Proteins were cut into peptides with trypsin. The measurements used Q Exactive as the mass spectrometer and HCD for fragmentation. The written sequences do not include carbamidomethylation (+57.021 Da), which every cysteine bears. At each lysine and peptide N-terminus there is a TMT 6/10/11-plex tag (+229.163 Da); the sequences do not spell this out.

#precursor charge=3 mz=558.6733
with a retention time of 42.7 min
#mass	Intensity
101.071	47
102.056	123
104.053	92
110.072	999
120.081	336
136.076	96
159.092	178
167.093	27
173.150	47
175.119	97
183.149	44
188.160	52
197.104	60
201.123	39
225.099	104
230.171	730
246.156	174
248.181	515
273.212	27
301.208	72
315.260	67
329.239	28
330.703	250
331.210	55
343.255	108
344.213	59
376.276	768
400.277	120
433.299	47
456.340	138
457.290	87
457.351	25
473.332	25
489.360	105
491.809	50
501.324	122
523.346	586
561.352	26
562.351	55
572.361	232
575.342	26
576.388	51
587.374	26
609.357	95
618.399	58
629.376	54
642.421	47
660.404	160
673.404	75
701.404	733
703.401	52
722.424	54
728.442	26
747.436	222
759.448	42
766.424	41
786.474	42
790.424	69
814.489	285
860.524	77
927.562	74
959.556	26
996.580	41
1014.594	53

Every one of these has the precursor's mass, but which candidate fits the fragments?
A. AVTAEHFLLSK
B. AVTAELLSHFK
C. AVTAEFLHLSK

B fits best. Matching the b and y ions to the spectrum gives 7 for A, 12 for B and 7 for C.

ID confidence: high, 99%
Assigned peaks: 102.056 is imm. E, 110.072 is imm. H, 120.081 is imm. F, 197.104 is SH-CO internal, 201.123 is VT internal, 225.099 is SH internal, 230.171 is whole tag, 273.212 is a1, 301.208 is b1, 330.703 is y3++, 376.276 is y1, 400.277 is b2, 473.332 is a3, 501.324 is b3, 523.346 is y2, 572.361 is b4, 660.404 is y3, 701.404 is b5, 747.436 is y4, 814.489 is b6, 860.524 is y5